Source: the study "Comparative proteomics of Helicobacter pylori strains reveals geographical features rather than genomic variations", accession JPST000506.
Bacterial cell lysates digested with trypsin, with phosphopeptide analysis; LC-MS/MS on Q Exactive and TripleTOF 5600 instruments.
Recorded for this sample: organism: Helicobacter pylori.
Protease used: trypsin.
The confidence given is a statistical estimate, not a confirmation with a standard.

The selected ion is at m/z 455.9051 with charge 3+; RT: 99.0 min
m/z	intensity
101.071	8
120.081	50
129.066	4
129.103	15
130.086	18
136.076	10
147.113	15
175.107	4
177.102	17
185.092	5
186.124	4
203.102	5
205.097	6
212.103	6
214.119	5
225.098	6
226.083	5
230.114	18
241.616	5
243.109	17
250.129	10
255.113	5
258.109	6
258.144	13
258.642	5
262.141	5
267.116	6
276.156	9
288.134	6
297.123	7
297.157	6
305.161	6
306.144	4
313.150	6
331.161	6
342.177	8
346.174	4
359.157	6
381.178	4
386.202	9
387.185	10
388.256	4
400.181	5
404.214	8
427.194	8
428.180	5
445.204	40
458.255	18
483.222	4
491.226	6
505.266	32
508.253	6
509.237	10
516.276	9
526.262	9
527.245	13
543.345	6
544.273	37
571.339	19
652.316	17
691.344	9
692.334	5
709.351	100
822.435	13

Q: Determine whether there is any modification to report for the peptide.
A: None.

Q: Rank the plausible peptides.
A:
* TTQNVLGFTQEK (prob. 99%)

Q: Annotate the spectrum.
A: Imm-Q at 101.07, Imm-F at 120.08, y1-H2O at 129.10, y1-NH3 at 130.09, y1 at 147.11, a2 at 175.11, int(GF-CO) at 177.10, b2-H2O at 185.09, int(NV-CO) at 186.12, b2 at 203.10, int(GF) at 205.10, int(TQ-H2O) at 212.10, int(NV) at 214.12, int(TQ) at 230.11, int(QN) at 243.11, int(QE) at 258.11, y2-H2O at 258.14, y2 at 276.16, int(GFT-H2O) at 288.13, int(GFT) at 306.14, b3-H2O at 313.15, b3 at 331.16, int(QNV) at 342.18, y6-H2O++ at 346.17, int(TQE) at 359.16, y3-H2O at 386.20, y3-NH3 at 387.19, y3 at 404.21, b4-H2O at 427.19, b4-NH3 at 428.18, b4 at 445.20, y4 at 505.27, a5 at 516.28, b5-H2O at 526.26, b5-NH3 at 527.25, b5 at 544.27, y6-H2O at 691.34, y6 at 709.35, y7 at 822.44

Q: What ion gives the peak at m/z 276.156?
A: The ion at m/z 276.156 is y2, corresponding to the last 2 residues (EK), charge 1+.

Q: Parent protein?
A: ATP-dependent Clp protease ATP-binding subunit ClpX (clpX, O25926, Helicobacter pylori), residues 292 to 303.